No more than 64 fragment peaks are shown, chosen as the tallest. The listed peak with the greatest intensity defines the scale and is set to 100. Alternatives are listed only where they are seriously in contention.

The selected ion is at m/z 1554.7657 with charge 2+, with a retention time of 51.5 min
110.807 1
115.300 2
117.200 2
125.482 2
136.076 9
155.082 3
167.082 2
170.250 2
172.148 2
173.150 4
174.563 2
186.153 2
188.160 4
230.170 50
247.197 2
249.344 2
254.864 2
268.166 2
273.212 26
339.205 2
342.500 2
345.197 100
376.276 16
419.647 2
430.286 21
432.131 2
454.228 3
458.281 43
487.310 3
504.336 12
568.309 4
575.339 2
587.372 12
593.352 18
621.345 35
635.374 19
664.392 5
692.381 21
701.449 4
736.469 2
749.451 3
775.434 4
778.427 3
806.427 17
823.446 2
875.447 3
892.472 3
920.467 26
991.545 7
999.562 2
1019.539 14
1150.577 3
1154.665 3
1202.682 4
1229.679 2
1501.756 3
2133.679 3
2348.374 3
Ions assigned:
y(1) +K[TMT6plex]	376.276
y(2) +Q	504.336
y(3) +M	635.374
b(1) +[TMT6plex]-D	345.197
b(2) +L	458.281
b(3) +Y	621.345
b(4) +A	692.381
b(5) +N	806.427
b(6) +N	920.467
b(7) +V	1019.539
b(8) +M	1150.577
y(2)-NH3	487.310
a(2)	430.286
a(3)	593.352
a(4)	664.392
a(5)	778.427
a(6)	892.472
a(7)	991.545
internal PG	155.082
internal PGI	268.166
internal PGIA	339.205
internal PGIAD	454.228
imm(Y)	136.076
intact tag	230.170
Rank 1: [TMT6plex]-DLYANNVMSGGTTM[Oxidation]YPGIADRMQK[TMT6plex] via the M+1 peak (confidence 50%); [TMT6plex]-DLYANNVMSGGTTMYP[Oxidation]GIADRMQK[TMT6plex] via the M+1 peak (confidence 30%); [TMT6plex]-DLYANNVMSGGTTM[Oxidation]YPGIADRMQ[Deamidated]K[TMT6plex] (confidence 5%)
Taxon: Mus musculus

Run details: Derived from Mus musculus. Sample details: strain: C57BL/6 background; material: tibialis anterior muscle; health: mixed: healthy and Duchenne muscular dystrophy models; time: 80 weeks of age; multiplexed genotypes: wild type, mdx, mdx52 (3 mice each); fraction: IEF fraction 22. Protease: trypsin. Instrument used: Q Exactive. Fragmentation used: HCD.